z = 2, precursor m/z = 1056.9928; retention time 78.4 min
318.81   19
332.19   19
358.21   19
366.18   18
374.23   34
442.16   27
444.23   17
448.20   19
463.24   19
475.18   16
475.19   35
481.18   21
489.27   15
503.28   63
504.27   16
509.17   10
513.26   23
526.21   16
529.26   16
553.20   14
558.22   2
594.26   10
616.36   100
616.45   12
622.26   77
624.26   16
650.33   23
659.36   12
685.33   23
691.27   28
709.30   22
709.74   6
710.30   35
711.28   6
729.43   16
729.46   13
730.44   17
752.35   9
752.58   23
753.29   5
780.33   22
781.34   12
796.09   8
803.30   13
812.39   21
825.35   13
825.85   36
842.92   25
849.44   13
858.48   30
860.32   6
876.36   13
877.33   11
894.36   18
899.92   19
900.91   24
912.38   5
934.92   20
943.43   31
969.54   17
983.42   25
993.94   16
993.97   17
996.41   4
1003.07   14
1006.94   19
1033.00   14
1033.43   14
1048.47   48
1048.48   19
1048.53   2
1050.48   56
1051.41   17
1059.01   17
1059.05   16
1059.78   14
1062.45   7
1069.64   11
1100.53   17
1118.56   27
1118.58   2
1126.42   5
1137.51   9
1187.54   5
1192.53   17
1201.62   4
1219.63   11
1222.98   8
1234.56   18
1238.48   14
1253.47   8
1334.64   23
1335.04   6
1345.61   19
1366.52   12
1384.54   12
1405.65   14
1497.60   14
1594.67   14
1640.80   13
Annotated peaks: y3 +NLK 374.23; y4 +E 503.28; y5 +I 616.36; y6 +I 729.46; y7 +E 858.48; y9 +ME 1118.58; y10 +T 1219.63; y15++ 899.92; y16++ +S 943.43; b4 475.19; b5 +F 622.26; b6 +S 709.30; b7 +A 780.33; b8 +N 894.36; b12 1384.54; b13 +I 1497.60; y8-H2O 969.54; y10-H2O 1201.62; y16-NH3++ 934.92; b6-H2O 691.27; b8-H2O 876.36; b8-NH3 877.33; b11-NH3 1238.48; b12-H2O 1366.52; a5 594.26; p-NH3++ 1048.48
Ranking:
#1 INSC(+57.02)FSANTMEEIIENLK (99%)
Modifications: carbamidomethylation on C4 | Chemical formula: C89H145N23O32S2 | Calculated monoisotopic mass: 2111.9867 Da | Intensity explained: 35% | Backbone bonds with an ion: 13 of 17 | Order taken from the database: I1-N2, M10-E11, N16-K18

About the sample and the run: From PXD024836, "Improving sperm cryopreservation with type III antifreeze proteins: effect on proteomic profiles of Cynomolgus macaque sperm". Conditions of this sample: organism: Macaca fascicularis; material: sperm. Proteins were subjected to digestion with trypsin. The peptides were measured on timsTOF Pro.